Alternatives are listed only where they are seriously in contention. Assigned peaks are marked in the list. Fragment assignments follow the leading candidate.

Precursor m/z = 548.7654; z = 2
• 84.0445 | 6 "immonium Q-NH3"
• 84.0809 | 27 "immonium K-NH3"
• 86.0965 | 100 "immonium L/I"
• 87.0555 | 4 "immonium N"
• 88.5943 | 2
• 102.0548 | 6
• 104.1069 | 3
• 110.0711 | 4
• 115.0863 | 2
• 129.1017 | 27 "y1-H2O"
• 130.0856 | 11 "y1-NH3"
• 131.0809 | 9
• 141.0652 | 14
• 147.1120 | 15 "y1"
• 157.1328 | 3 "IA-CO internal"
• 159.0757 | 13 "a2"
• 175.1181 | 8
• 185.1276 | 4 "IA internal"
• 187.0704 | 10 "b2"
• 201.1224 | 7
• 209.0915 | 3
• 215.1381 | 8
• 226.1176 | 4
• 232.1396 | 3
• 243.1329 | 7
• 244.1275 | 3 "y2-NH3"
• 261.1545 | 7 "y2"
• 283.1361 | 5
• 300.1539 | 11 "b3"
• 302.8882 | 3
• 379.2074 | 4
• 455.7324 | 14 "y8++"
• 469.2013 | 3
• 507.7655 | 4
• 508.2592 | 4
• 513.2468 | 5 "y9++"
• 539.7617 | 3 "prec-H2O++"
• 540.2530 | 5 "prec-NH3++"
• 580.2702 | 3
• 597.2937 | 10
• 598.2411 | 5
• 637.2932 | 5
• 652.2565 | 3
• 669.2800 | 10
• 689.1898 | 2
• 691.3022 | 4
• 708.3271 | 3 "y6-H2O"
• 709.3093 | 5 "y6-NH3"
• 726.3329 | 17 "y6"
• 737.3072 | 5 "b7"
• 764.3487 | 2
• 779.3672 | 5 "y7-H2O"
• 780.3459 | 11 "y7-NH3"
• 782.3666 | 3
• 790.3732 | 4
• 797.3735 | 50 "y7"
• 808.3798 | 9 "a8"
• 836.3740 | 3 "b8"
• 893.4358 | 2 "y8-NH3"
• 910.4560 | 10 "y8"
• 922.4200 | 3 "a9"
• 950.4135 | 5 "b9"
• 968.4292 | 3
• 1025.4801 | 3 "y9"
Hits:
  ADIAESQVNK and a sodium ion in place of a proton (+21.982 Da), position not fixed by the fragments, 0.90

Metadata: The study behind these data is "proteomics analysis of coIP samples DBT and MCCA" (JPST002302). Material from Mus musculus was analysed. Experimental condition: genotype: wild type; treatment: anti-MCCA antibody pull-down. Enzyme used for proteolysis: trypsin. The measurements used Q Exactive as the mass spectrometer and HCD for fragmentation.